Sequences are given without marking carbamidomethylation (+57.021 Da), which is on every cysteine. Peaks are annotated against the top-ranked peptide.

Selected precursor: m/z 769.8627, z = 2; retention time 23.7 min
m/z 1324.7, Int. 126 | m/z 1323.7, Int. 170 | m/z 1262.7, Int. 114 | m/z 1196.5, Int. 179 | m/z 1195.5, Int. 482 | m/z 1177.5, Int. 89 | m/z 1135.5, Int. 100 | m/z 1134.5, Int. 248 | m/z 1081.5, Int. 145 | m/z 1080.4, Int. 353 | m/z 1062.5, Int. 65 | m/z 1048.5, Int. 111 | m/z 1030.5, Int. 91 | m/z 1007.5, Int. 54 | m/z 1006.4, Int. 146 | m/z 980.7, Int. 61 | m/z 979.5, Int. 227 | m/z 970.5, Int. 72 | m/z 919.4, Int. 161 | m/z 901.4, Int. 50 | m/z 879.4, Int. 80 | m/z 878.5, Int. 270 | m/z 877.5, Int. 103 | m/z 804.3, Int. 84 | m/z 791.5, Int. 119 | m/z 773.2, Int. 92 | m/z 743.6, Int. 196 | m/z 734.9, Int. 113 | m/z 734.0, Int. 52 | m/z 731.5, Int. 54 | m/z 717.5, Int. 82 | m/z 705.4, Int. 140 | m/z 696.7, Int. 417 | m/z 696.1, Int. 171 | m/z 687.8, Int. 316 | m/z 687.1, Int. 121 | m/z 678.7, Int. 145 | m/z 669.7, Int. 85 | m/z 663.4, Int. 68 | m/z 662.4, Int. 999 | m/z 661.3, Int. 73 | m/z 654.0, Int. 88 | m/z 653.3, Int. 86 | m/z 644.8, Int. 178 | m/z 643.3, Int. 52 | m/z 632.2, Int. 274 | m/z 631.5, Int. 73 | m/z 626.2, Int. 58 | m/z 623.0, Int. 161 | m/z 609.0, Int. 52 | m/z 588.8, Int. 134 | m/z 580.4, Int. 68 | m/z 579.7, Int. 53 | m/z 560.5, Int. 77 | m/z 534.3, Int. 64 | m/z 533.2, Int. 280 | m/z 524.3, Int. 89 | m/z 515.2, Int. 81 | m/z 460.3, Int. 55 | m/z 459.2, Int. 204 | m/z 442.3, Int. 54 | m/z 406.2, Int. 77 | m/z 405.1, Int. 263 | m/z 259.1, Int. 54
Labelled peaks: y3 +KEE = 405.1; y4 +K = 533.2; y6 +EE = 791.5; y7 +S = 878.5; y8 +T = 979.5; y9 +T = 1080.4; y10 +D = 1195.5; y11 +K = 1323.7; b4 = 459.2; b6 +TT = 661.3; b8 +SE = 877.5; b9 +E = 1006.4; b10 +K = 1134.5; b11 +K = 1262.7; b12++ +E = 696.7; y2-H2O = 259.1; y4-H2O = 515.2; y9-H2O = 1062.5; y10-H2O = 1177.5; b4-NH3 = 442.3; b6-H2O = 643.3; b7-NH3 = 731.5; y5 or y11++ = 662.4; y3 M+1 = 406.2; b4 M+1 = 460.3; y4 M+1 = 534.3; y7 M+1 = 879.4; y8 M+1 = 980.7; b9 M+1 = 1007.5; y9 M+1 = 1081.5; b10 M+1 = 1135.5; y10 M+1 = 1196.5; y11 M+1 = 1324.7
Sequences that fit: {"SQKDTTSEEKKEE": "confident"}
PTMs: none
Molecular formula: C61H103N17O29
Monoisotopic mass: 1537.7108 Da
Precursor error: +0.1 ppm
Bond coverage: 11 of 12
Source protein: La protein homolog (sla1, P87058)
Taxon: Schizosaccharomyces pombe
Observed mass: 1537.711 Da
Residues whose order the peaks leave open: S1-Q2

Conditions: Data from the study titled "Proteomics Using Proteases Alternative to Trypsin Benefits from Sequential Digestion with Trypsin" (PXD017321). Organism of origin: Schizosaccharomyces pombe OY26. Recorded for this sample: strain: oy26; material: whole cell lysate; extract: in-gel digest with GluC. The proteins underwent Glu-C digestion. Fragmentation was carried out by CID, with LTQ Orbitrap Elite as the instrument. Expect fragment mass errors of up to 0.5 m/z.